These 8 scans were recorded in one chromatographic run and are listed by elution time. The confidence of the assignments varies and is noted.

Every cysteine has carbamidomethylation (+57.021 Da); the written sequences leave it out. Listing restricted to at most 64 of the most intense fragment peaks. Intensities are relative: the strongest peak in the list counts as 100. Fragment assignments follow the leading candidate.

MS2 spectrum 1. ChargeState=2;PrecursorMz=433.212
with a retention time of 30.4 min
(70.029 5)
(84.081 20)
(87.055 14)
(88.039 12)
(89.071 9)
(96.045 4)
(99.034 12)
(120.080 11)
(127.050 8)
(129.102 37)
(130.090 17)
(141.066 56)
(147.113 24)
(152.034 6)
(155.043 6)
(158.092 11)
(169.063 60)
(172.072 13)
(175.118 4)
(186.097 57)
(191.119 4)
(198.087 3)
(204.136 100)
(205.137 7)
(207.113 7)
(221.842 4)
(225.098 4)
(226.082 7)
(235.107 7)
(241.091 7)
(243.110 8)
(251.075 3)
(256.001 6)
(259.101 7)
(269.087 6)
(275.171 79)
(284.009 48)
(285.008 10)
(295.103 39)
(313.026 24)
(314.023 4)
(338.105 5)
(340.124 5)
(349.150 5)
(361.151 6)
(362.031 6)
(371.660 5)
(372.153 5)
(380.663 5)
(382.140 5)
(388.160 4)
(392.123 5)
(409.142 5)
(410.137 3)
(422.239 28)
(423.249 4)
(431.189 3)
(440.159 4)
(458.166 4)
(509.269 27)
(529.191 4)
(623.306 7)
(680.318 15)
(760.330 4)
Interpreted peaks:
147.11,y1
204.14,y2
275.17,y3
422.24,y4
509.27,y5
623.31,y6
243.11,b3
129.10,y1-H2O
169.06,b2-NH3
225.10,b3-H2O
226.08,b3-NH3
340.12,b4-NH3
158.09,a2
241.09,internal GNS-H2O
259.10,internal GNS
349.15,internal NSF
84.08,immonium K-NH3
87.06,immonium N
120.08,immonium F
Top hit: ANGNSFAGK (99%)
Chemical formula: C36H56N12O13; Monoisotopic mass: 864.4090 Da; Protein match: Glutamate dehydrogenase (gdhA, A0A0H2ZR49); Measured neutral mass: 864.409 Da

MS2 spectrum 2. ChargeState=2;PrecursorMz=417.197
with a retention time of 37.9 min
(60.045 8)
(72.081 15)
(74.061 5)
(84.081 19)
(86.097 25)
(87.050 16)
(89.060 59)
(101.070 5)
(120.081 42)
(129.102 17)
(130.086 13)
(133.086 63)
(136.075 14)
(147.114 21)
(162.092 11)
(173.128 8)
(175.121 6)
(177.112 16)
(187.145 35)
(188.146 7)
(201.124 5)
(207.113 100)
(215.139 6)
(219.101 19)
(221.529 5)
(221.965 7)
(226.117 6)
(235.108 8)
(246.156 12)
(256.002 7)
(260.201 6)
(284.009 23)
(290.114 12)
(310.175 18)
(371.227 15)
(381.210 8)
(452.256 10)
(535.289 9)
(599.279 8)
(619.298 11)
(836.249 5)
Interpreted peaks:
147.11,y1
310.18,y2
381.21,y3
452.26,y4
599.28,y5
235.11,b2
129.10,y1-H2O
130.09,y1-NH3
535.29,y5-CH4SO
60.05,a1
207.11,a2
84.08,immonium K-NH3
120.08,immonium F
136.08,immonium Y
Top hit: SFM[Oxidation]AAYK (99%)
Chemical formula: C38H56N8O11S; Monoisotopic mass: 832.3789 Da; Protein match: Ribonucleoside-diphosphate reductase (nrdE, A0A0H2ZNG8); Measured neutral mass: 832.379 Da

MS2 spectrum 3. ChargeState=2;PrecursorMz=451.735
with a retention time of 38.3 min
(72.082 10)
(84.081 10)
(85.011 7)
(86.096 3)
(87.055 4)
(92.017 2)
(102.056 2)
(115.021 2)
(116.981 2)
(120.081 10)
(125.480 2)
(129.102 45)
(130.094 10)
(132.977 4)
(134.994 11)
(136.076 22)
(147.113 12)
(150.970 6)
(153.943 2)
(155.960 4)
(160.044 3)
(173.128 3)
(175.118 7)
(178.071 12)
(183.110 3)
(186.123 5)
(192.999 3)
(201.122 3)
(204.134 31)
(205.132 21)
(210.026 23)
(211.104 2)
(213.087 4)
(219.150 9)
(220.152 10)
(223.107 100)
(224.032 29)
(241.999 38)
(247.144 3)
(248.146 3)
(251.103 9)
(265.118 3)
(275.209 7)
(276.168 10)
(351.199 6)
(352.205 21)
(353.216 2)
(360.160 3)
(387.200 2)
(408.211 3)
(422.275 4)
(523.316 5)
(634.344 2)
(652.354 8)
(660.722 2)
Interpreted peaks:
147.11,y1
275.21,y2
422.28,y3
523.32,y4
652.35,y5
408.21,y6(2+)
251.10,b2
129.10,y1-H2O
634.34,y5-H2O
223.11,a2
84.08,immonium K-NH3
102.06,immonium E
120.08,immonium F
136.08,immonium Y
Top hit: SYETFKK (99%)
Chemical formula: C42H63N9O13; Monoisotopic mass: 901.4545 Da; Protein match: FeS assembly protein SufB (sufB, A0A0H2ZM29); Measured neutral mass: 901.455 Da

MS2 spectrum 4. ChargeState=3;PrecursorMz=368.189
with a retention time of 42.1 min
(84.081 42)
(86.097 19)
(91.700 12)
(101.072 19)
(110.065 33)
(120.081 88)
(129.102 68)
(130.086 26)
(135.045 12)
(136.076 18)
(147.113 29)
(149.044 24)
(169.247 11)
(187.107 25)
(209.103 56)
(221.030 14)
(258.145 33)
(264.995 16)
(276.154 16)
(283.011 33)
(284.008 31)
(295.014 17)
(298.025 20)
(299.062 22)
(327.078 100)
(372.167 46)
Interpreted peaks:
147.11,y1
276.15,y2
209.10,b2
372.17,b3
129.10,y1-H2O
130.09,y1-NH3
258.15,y2-H2O
84.08,immonium K-NH3
86.10,immonium L/I
136.08,immonium Y
Top hit: AHYLGADVEK (90%)
Chemical formula: C49H75N13O16; Monoisotopic mass: 1101.5455 Da; Protein match: Oligoendopeptidase F, putative (SPD_1571, A0A0H2ZPT7); Measured neutral mass: 1101.545 Da

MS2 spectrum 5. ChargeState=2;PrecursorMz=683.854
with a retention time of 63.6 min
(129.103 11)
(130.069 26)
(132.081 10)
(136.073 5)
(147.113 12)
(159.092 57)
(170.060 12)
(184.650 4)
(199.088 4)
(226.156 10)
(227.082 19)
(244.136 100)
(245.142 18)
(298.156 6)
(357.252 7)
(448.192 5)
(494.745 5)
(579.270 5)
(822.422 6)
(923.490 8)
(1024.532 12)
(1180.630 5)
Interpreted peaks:
147.11,y1
357.25,y3
822.42,y7
923.49,y8
1024.53,y9
1180.63,y11
129.10,y1-H2O
226.16,y2-H2O
136.07,immonium Y
159.09,immonium W
Top hit: WGVTTSQSYLPK (99%)
Chemical formula: C63H95N15O19; Monoisotopic mass: 1365.6929 Da; Protein match: ABC transporter, ATP-binding protein (SPD_2057, A0A0H2ZME2); Measured neutral mass: 1365.693 Da

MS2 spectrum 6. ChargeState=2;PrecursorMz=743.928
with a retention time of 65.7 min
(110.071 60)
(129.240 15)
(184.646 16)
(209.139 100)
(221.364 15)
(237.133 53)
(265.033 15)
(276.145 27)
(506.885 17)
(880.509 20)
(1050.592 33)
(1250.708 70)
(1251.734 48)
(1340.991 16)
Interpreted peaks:
880.51,y9
1050.59,y11
1250.71,y13
237.13,b2
209.14,a2
110.07,immonium H
Top hit: HVTVGLGGPLNGIPR (60%)
Measured neutral mass: 1485.841 Da

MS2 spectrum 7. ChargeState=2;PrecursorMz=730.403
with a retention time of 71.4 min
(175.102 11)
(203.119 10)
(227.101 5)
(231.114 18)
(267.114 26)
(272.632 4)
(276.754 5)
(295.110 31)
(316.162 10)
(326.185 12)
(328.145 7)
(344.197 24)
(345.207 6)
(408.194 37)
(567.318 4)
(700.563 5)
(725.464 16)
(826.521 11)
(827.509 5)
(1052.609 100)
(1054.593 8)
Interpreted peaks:
725.46,y7
1052.61,y10
295.11,b2
408.19,b3
231.11,b2-CH4SO
344.20,b3-CH4SO
267.11,a2
227.10,internal PE
Top hit: M[Oxidation]FLPETPAVIVAR (90%)
Chemical formula: C67H110N16O18S; Monoisotopic mass: 1458.7905 Da; Protein match: HPr kinase/phosphorylase (hprK, Q04JT7); Measured neutral mass: 1458.791 Da

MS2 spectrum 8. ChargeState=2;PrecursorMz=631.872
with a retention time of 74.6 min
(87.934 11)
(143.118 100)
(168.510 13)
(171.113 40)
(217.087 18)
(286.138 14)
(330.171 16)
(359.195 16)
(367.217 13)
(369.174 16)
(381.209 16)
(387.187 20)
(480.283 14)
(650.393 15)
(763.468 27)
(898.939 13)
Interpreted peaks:
381.21,y3
480.28,y4
650.39,y6
763.47,y7
171.11,b2
286.14,b3
387.19,b4
369.17,b4-H2O
143.12,a2
Top hit: AVDTIIGIVAYK (99%)
Chemical formula: C59H99N13O17; Monoisotopic mass: 1261.7282 Da; Protein match: Peptidase T (pepT, Q97R31); Measured neutral mass: 1261.729 Da

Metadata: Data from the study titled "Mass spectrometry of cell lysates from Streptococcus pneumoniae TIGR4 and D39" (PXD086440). The study covers Streptococcus pneumoniae TIGR4 and Streptococcus pneumoniae D39. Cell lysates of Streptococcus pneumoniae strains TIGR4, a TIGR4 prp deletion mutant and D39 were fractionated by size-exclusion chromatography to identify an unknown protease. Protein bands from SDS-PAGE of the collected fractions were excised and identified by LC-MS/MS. The peptides come from proteins digested with trypsin. Note that the instrument was Q Exactive HF.